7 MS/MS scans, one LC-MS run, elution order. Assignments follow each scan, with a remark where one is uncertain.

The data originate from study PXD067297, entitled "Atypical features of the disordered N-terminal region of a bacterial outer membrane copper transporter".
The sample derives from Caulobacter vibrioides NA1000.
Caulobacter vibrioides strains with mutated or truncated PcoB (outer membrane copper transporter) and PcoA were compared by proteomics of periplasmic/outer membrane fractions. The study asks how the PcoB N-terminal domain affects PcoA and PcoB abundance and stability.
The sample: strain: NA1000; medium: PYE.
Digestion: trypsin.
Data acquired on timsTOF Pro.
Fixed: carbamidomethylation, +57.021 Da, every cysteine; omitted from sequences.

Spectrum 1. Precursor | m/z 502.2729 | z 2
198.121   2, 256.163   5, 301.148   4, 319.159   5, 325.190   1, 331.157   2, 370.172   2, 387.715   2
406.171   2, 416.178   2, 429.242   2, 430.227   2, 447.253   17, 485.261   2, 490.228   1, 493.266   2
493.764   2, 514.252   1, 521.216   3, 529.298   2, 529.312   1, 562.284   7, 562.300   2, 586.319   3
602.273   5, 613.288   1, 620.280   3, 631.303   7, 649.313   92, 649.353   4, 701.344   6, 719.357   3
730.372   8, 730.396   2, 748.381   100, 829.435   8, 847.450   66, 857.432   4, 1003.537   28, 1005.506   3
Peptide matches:
1. GVVVSDKGDK, 99%
Annotation:
| m/z | ion |
|---|---|
| 256.163 | b3 |
| 301.148 | y3-H2O |
| 319.159 | y3 |
| 331.157 | int SDK |
| 416.178 | int DKGD |
| 429.242 | y4-H2O |
| 430.227 | y4-NH3 |
| 447.253 | y4 |
| 493.266 | prec-H2O(2+) |
| 493.764 | prec-NH3(2+) |
| 562.284 | y5 |
| 631.303 | y6-H2O |
| 649.313 | y6 |
| 730.372 | y7-H2O |
| 748.381 | y7 |
| 829.435 | y8-H2O |
| 847.450 | y8 |
| 857.432 | b9 |
| 1003.537 | prec |

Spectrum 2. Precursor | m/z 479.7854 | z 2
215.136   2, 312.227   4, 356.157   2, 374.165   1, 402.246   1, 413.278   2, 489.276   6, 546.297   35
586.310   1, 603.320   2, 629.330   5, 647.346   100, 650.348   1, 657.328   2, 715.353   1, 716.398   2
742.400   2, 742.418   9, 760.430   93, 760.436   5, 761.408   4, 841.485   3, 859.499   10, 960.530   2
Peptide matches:
1. VVITGSQVR, 99%
Annotation:
| m/z | ion |
|---|---|
| 312.227 | b3 |
| 374.165 | int TGSQ |
| 402.246 | y3 |
| 413.278 | b4 |
| 489.276 | y4 |
| 546.297 | y5 |
| 629.330 | y6-H2O |
| 647.346 | y6 |
| 742.418 | y7-H2O |
| 760.430 | y7 |
| 841.485 | y8-H2O |
| 859.499 | y8 |

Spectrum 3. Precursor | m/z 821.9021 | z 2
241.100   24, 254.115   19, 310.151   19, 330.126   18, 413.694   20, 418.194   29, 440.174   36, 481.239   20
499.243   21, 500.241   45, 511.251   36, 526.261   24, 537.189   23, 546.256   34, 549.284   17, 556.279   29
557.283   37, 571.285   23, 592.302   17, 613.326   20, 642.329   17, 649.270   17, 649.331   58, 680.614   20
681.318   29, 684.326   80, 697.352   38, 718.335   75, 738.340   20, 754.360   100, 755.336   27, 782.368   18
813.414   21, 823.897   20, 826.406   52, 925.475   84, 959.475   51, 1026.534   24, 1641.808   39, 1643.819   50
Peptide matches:
1. AQIDQQAAVTAQAQAE, 90%
Annotation:
| m/z | ion |
|---|---|
| 330.126 | y3-NH3 |
| 418.194 | y4 |
| 546.256 | y5 |
| 556.279 | b5 |
| 684.326 | b6 |
| 718.335 | y7 |
| 738.340 | b7-NH3 |
| 826.406 | b8 |
| 925.475 | b9 |
| 959.475 | y10 |
| 1026.534 | b10 |

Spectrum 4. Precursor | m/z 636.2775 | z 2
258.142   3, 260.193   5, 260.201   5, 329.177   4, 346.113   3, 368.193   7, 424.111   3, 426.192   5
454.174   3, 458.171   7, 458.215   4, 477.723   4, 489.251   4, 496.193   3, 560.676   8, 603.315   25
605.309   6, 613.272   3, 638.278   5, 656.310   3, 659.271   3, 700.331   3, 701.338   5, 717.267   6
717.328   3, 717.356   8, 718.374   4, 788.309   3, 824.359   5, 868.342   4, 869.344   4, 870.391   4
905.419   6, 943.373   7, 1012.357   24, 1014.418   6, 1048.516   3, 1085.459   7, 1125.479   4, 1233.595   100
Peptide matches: no peptide assigned

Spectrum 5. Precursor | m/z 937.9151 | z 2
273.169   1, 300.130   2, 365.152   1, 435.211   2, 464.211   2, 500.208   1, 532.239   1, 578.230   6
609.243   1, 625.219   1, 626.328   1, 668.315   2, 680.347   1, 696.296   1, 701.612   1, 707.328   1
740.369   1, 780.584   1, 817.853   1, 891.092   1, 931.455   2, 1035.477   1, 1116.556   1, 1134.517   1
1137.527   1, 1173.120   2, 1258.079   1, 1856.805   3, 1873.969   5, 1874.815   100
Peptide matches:
1. ESFVDYVVDKDECNR, 60%
2. other, 40%
Annotation:
| m/z | ion |
|---|---|
| 578.230 | y4 |
| 1134.517 | y9 |
| 1874.815 | prec |

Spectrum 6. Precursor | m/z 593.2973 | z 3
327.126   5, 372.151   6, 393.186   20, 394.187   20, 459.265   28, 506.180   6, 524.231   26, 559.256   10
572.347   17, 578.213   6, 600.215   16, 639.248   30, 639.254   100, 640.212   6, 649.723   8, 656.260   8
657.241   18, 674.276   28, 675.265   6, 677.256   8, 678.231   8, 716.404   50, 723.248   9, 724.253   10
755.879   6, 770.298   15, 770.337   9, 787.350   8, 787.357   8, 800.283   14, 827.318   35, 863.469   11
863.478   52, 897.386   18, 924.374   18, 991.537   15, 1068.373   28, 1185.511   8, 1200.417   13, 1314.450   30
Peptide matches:
1. SQ[Deamidated]SQQNIQFGSLNIGR, 30%
2. SQSQ[Deamidated]QNIQFGSLNIGR, 25%
3. SQSQQ[Deamidated]NIQFGSLNIGR, 15%
4. SQSQQN[Deamidated]IQFGSLNIGR, 15%
Annotation (first sequence):
| m/z | ion |
|---|---|
| 459.265 | y4 |
| 572.347 | y5 |
| 656.260 | b6-H2O |
| 657.241 | b6-NH3 |
| 674.276 | b6 |
| 716.404 | y7 |
| 770.337 | b7-NH3 |
| 787.357 | b7 |
| 863.478 | y8 |
| 991.537 | y9 |

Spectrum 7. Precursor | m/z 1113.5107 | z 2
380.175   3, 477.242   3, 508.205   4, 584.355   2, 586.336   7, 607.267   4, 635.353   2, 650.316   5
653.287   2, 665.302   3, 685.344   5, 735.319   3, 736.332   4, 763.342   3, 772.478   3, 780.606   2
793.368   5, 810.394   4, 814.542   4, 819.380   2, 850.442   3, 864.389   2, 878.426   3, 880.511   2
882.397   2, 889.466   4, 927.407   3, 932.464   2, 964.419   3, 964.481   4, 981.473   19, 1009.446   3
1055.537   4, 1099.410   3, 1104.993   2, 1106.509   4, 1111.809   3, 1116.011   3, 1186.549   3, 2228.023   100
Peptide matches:
1. SGSNDFTFALHGNYEPNSLR, 60%
2. other, 40%
Annotation:
| m/z | ion |
|---|---|
| 586.336 | y5 |
| 650.316 | y11(2+) |
| 878.426 | y7 |
| 1104.993 | prec-NH3(2+) |
| 1186.549 | y10 |